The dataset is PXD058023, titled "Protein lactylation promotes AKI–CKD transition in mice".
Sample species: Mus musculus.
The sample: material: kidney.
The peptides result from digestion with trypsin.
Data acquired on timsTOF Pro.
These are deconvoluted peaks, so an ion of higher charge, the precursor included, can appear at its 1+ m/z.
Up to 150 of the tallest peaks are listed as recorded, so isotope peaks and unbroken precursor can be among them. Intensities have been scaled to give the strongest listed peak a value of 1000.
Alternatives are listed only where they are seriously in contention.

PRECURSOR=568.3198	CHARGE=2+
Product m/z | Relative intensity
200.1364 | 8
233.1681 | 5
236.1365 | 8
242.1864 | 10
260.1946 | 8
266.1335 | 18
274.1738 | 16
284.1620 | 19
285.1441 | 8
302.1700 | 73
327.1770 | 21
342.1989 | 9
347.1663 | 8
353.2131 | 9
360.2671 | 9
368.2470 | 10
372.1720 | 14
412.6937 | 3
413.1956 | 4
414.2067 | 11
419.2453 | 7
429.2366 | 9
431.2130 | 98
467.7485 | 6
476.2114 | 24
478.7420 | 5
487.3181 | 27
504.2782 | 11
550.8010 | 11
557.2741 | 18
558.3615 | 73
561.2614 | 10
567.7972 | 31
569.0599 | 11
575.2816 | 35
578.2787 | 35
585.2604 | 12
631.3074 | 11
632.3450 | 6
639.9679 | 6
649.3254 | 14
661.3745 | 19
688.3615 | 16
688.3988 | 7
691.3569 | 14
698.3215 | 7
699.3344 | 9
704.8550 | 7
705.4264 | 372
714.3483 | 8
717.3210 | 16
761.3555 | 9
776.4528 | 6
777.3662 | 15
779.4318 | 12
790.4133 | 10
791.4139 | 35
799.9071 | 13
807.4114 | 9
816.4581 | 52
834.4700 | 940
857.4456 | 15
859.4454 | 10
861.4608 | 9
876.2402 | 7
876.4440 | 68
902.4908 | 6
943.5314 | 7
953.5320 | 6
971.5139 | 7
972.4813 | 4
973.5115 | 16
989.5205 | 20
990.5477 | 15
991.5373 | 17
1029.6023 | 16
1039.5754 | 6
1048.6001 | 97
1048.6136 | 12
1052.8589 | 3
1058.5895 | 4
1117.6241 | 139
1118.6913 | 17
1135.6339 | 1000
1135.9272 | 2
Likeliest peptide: SK[+86.0368]EFAQVIK
Match probability: 90%
Modifications: hydroxyisobutyrylation on K2 | Mass error: -3.0 ppm | Matched intensity: 79% | Bonds covered: 8 of 8 | Source protein: Fumarate hydratase, mitochondrial (Fh, P97807) | Residues: 219-227 | Precursor neutral mass: 1134.625 Da | Residues the ladder does not order: none
Matched peaks: 260.1946 y2, 487.3181 y4, 558.3615 y5, 705.4264 y6, 353.2131 y6 2+, 834.4700 y7, 1048.6001 y8, 302.1700 b2, 431.2130 b3, 578.2787 b4, 649.3254 b5, 777.3662 b6, 876.4440 b7, 989.5205 b8, 242.1864 y2-H2O, 688.3988 y6-NH3, 816.4581 y7-H2O, 284.1620 b2-H2O, 285.1441 b2-NH3, 413.1956 b3-H2O, 561.2614 b4-NH3, 631.3074 b5-H2O, 971.5139 b8-H2O, 274.1738 a2, 1135.6339 prec, 476.2114 int. EFAQ